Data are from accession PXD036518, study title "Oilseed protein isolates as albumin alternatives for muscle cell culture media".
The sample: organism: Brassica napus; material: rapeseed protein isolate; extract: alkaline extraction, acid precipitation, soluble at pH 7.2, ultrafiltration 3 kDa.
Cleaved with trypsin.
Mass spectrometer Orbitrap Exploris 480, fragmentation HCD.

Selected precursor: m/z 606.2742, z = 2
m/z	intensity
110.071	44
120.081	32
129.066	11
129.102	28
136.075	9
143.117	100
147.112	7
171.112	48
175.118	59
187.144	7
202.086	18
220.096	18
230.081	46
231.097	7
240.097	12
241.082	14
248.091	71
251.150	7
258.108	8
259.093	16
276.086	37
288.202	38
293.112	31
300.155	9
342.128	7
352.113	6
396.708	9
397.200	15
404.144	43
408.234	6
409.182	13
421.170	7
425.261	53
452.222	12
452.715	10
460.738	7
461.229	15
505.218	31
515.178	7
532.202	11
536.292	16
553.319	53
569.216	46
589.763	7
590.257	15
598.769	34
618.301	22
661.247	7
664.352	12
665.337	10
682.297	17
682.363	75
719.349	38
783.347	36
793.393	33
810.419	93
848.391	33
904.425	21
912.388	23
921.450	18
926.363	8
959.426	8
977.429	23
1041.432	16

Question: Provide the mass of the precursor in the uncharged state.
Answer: 1210.534 Da [(m/z − 1.00728) × 2].

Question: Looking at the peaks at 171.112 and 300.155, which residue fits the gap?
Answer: Spacing 129.043 -> glutamate (E), residue mass 129.043.

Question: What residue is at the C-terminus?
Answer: Arginine, symbol R.

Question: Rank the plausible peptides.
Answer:
#1 GLEETIC[Carbamidomethyl]SM[Oxidation]R [0.99]

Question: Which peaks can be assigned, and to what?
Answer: 175.118 -> y1, 409.182 -> y3, 569.216 -> y4, 682.297 -> y5, 783.347 -> y6, 912.388 -> y7, 1041.432 -> y8, 171.112 -> b2, 300.155 -> b3, 505.218 -> y4-CH4SO, 618.301 -> y5-CH4SO, 719.349 -> y6-CH4SO, 848.391 -> y7-CH4SO, 977.429 -> y8-CH4SO, 143.117 -> a2

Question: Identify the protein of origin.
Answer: Cruciferin CRU1 (CRU1, P33525, Brassica napus), residues 320 to 329 (not unique: other genes encoding it, 10).

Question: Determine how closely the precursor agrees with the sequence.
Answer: The m/z calculates to 606.2734, so the error is +1.4 ppm.

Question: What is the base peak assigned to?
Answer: m/z 143.117 is labelled a2, which refers to the first 2 residues (GL), charge 1+, minus CO.